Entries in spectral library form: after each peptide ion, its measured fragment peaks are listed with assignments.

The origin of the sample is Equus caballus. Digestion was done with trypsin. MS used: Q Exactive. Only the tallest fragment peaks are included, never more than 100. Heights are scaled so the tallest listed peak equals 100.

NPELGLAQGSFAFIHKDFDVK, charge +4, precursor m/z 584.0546
130.086 <26%>(y1-NH3) 136.076 <7%> 143.118 <6%> 147.113 <53%>(y1)
162.091 <5%> 169.134 <4%> 171.113 <4%> 175.119 <3%>
176.107 <3%> 187.144 <49%> 190.086 <4%> 195.077 <3%>(b2-NH3)
197.128 <2%> 200.103 <3%> 203.118 <4%> 203.139 <6%>
207.113 <4%> 212.103 <5%>(b2) 212.139 <3%> 213.123 <2%>
215.139 <8%> 221.128 <24%> 226.155 <3%> 227.103 <5%>
228.134 <5%> 228.171 <2%>(y2-H2O) 230.150 <19%> 231.113 <5%>
240.133 <2%> 242.150 <4%>(GLA internal) 244.166 <6%> 246.181 <16%>(y2)
248.160 <77%> 249.123 <16%> 254.150 <2%> 266.162 <2%>
274.119 <3%>(GSF-H2O internal) 292.130 <3%>(GSF internal) 302.135 <3%> 337.154 <79%>
340.187 <3%>(PEL internal) 341.146 <3%>(b3) 359.208 <3%> 377.218 <17%>
387.250 <4%> 392.198 <9%> 395.229 <100%> 409.245 <3%>
410.206 <6%> 420.191 <4%> 438.203 <17%> 471.182 <3%>
494.225 <6%>(b5-NH3) 511.251 <6%>(b5) 566.297 <24%>(y9-NH3++) 596.340 <3%>(a6)
607.308 <3%>(b6-NH3) 623.303 <3%>(y5) 624.336 <6%>(b6) 643.282 <4%>
650.388 <4%> 742.350 <3%> 751.396 <3%>(y6) 888.462 <7%>(y7)
951.514 <11%> 1001.541 <3%>(y8)
Assignment confidence: 0.99

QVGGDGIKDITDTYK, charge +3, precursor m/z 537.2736
130.066 <3%> 130.087 <30%>(y1-NH3) 130.106 <4%> 132.081 <3%>
133.043 <3%> 136.076 <49%>(immonium Y) 142.123 <3%> 143.118 <8%>
147.113 <33%>(y1) 155.082 <23%> 155.118 <14%> 157.134 <4%>
158.093 <4%> 159.092 <25%> 167.056 <3%> 169.134 <2%>
170.061 <3%> 171.113 <3%> 173.056 <3%> 175.119 <10%>
182.129 <33%> 183.113 <100%> 183.149 <11%> 185.129 <3%>
186.088 <4%> 186.124 <5%> 187.144 <11%> 200.140 <21%>(a2)
201.124 <13%> 203.139 <7%> 204.134 <7%> 210.124 <12%>(b2-H2O)
211.108 <14%>(b2-NH3) 211.144 <4%> 215.140 <9%> 217.083 <6%>
221.117 <4%> 226.119 <10%> 228.135 <4%>(b2) 229.119 <7%>
230.077 <10%>(GGD internal) 237.124 <10%> 240.135 <2%> 243.134 <2%>
244.129 <3%> 249.160 <4%> 253.166 <6%> 256.144 <2%>
268.130 <4%>(b3-NH3) 270.193 <2%> 275.171 <7%> 284.140 <3%>
287.099 <14%>(GGDG internal) 292.166 <4%>(y2-H2O) 297.155 <5%> 298.140 <5%>
299.061 <9%> 300.119 <4%>(TDT-H2O internal) 301.060 <3%> 310.176 <19%>(y2)
318.130 <5%>(TDT internal) 335.150 <3%> 341.162 <4%> 354.178 <6%>
355.159 <6%> 357.213 <3%>(IKD internal) 367.206 <5%> 372.188 <15%>
400.183 <4%> 411.224 <15%>(y3) 414.235 <5%>(DGIK internal) 435.203 <13%>
439.193 <12%>(b5-H2O) 496.216 <20%>(b6-H2O) 526.246 <6%>(y4) 533.232 <3%>
546.243 <3%> 548.285 <4%> 581.304 <5%> 587.280 <8%>
609.298 <8%>(b7-H2O) 627.299 <14%> 643.305 <4%> 646.320 <5%>
651.277 <8%> 662.330 <7%> 673.341 <8%> 700.361 <3%>
701.336 <7%> 733.366 <17%> 740.382 <5%>(y6) 797.415 <4%>
837.401 <4%>(y7-H2O) 846.434 <4%> 853.406 <3%>(b9-NH3) 855.410 <17%>(y7)
861.412 <3%> 919.447 <7%> 972.463 <3%> 983.504 <8%>
Assignment confidence: 0.99